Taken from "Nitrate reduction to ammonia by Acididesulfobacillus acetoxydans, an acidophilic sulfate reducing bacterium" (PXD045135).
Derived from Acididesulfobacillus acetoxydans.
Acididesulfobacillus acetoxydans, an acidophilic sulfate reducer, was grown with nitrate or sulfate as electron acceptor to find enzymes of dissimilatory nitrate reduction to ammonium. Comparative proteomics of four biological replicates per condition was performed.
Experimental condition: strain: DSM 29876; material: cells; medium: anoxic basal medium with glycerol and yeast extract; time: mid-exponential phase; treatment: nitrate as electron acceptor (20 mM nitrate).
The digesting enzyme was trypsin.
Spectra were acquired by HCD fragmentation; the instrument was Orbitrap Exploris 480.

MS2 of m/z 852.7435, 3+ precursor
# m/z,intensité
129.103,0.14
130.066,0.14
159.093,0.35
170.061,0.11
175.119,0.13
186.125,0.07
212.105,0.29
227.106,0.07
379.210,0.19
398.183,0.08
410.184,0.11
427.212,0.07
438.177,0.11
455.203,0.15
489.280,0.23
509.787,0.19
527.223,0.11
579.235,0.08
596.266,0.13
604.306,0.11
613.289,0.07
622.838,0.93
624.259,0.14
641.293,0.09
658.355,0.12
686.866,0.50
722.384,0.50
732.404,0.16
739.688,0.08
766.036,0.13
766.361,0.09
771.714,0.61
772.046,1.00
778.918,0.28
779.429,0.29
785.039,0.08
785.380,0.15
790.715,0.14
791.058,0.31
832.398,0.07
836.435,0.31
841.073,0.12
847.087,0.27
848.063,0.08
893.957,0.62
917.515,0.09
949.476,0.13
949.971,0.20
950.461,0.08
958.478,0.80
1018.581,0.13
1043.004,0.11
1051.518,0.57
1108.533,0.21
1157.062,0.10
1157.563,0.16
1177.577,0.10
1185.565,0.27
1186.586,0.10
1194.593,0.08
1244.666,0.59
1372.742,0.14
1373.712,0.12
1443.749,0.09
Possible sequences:
  WGPNWEDDLAGAPETGKKDSNLR, confident, 99%
Calculated mass: 2555.2041 Da
Share of listed intensity explained: 78%
Bond coverage: 18 of 22
Protein match: Nitrate reductase (DEACI_1356, A0A8S0VWC2)
Residues: 138-160
Observed mass: 2555.209 Da
Annotated peaks: 159.093 immonium W, 175.119 y1, 186.125 internal-GK, 212.105 internal-PN, 227.106 internal-PE, 398.183 internal-PNW, 427.212 a4, 438.177 b4-NH3, 455.203 b4, 489.280 y4, 509.787 y9++, 527.223 internal-PNWE, 604.306 y5, 613.289 a5, 622.838 y11++, 624.259 b5-NH3, 641.293 b5, 658.355 y12++, 686.866 y13++, 722.384 y14++, 732.404 y6, 771.714 y21+++, 772.046 y21+++ isotope, 778.918 y15++, 790.715 y22+++, 836.435 y16++, 893.957 y17++, 917.515 y8, 949.476 y18-H2O++, 949.971 y18-NH3++, 958.478 y18++, 1018.581 y9, 1043.004 y19-NH3++, 1051.518 y19++, 1108.533 y20++, 1157.062 y21++, 1157.563 y21++ isotope, 1185.565 y22++, 1244.666 y11, 1372.742 y13, 1443.749 y14